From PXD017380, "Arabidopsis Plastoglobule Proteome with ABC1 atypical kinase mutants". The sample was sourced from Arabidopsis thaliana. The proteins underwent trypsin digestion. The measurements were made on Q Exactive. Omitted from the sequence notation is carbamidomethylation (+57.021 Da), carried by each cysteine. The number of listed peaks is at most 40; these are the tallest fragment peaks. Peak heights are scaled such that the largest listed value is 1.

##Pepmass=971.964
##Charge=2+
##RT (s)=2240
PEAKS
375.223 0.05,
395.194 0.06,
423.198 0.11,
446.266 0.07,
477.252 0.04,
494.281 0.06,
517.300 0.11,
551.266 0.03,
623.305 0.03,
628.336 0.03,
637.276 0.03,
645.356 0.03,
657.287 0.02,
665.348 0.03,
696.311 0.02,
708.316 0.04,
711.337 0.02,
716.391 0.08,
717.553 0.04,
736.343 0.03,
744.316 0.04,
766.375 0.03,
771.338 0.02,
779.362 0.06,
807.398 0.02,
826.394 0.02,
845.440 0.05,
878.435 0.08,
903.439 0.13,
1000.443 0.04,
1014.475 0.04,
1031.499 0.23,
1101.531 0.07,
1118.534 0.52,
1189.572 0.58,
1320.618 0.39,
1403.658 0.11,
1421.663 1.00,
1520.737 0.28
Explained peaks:
- 375.22: y3
- 423.20: b4
- 446.27: y4
- 517.30: y5
- 551.27: y11-NH3++
- 628.34: y6-NH3
- 645.36: y6
- 711.34: y14++
- 716.39: y7
- 736.34: b7-H2O
- 807.40: b8-H2O
- 845.44: y8
- 1014.48: y10-NH3
- 1031.50: y10
- 1118.53: y11
- 1189.57: y12
- 1320.62: y13
- 1403.66: y14-H2O
- 1421.66: y14
- 1520.74: y15
Proposed peptides:
* GFAFVTMASGEEAQAAIDK: 0.99
Calculated monoisotopic mass: 1941.9142 Da; Intensity explained: 82%; Bond coverage: 12 of 18; Measured neutral mass: 1941.913 Da; Order taken from the database: G1-F4, G10-E11, I17-K19